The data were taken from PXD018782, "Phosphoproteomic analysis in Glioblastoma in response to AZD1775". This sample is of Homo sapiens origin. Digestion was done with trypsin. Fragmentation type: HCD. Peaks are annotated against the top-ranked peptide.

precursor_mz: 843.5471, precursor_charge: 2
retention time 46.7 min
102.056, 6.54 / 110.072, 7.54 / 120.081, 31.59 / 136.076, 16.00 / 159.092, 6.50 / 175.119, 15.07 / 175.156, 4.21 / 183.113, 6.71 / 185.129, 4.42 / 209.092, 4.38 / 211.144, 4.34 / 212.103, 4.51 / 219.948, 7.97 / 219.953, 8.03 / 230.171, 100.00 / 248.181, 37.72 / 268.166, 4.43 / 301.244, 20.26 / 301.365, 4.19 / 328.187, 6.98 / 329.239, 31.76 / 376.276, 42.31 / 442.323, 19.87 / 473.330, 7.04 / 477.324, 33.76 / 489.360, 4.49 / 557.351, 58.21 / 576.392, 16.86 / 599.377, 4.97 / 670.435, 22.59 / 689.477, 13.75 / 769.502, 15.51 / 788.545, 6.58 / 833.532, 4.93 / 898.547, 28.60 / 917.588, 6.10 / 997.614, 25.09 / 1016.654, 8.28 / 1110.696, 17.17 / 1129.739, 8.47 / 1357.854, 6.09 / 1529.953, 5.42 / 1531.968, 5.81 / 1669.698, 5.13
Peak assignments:
230.171,cleaved tag
557.351,b3
376.276,y1
477.324,y2
329.239,b1
898.547,b6
997.614,b7
670.435,b4
301.244,a1
442.323,b2
1110.696,b8
576.392,y3
769.502,b5
689.477,y4
1129.739,y8
1016.654,y7
328.187,internal-DLV
788.545,y5
102.056,immonium E
917.588,y6
1357.854,y10
Match: [TMT6plex]-VLDLVEVLVTK[TMT6plex] (confidence 0.99)
Calculated monoisotopic mass: 1685.0745 Da
Precursor mass error: +3.1 ppm
Bond coverage: 10 of 10
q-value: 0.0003
Protein: Myb-binding protein 1A (MYBBP1A, Q9BQG0)
Position in protein: 828-838
Observed mass: 1685.080 Da
Order not fixed by the main ion series: none